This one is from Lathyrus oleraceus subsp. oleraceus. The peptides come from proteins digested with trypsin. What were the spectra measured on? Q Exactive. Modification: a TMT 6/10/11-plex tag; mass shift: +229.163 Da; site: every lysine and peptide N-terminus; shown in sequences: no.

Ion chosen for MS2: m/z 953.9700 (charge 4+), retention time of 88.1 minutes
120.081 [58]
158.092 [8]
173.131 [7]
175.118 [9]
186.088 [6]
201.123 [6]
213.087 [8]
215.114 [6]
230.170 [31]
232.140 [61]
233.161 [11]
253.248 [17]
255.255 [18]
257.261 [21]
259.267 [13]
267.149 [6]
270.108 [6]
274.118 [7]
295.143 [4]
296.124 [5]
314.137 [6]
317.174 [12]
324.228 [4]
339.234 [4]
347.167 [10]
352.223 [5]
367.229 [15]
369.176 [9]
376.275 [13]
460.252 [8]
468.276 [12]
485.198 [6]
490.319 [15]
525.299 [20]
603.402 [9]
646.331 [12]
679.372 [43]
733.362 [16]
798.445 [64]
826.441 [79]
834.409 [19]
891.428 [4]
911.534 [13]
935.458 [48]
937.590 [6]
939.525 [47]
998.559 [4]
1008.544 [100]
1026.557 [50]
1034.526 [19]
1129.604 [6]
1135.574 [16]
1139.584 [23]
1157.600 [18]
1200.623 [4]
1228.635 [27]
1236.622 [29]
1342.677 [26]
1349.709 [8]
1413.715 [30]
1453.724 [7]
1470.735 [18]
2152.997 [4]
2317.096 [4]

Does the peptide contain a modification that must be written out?
Negative.

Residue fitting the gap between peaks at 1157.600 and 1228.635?
The gap equals 71.035 and corresponds to alanine (A), which has a residue mass of 71.037.

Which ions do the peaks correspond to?
175.118 y1, 232.140 y2, 347.167 y3, 460.252 y4, 646.331 y5, 733.362 y6, 834.409 y7, 935.458 y8, 1034.526 y9, 1135.574 y10, 1236.622 y11, 1349.709 y12, 367.229 b1, 468.276 b2, 525.299 b3, 679.372 b5, 826.441 b6, 939.525 b7, 1026.557 b8, 1157.600 b9, 1228.635 b10, 1342.677 b11, 1413.715 b12, 1470.735 b13, 2317.096 b21, 158.092 y1-NH3, 215.114 y2-NH3, 1008.544 b8-H2O, 1139.584 b9-H2O, 2152.997 b20-NH3, 339.234 a1, 798.445 a6, 911.534 a7, 998.559 a8, 1129.604 a9, 186.088 internal AN, 201.123 internal LS, 213.087 internal PD, 267.149 internal FF-CO, 270.108 internal GPD, 274.118 internal SW, 295.143 internal FF, 296.124 internal PDT-H2O, 314.137 internal PDT, 485.198 internal PDTNG, 120.081 immonium F, 230.170 cleaved tag

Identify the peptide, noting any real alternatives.
HTGPGFLSMANAGPDTNGSQFFITTVTTSWLDGR
Estimated confidence: firm

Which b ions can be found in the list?
b1, b2, b3, b5, b6, b7, b8, b9, b10, b11, b12, b13 and b21.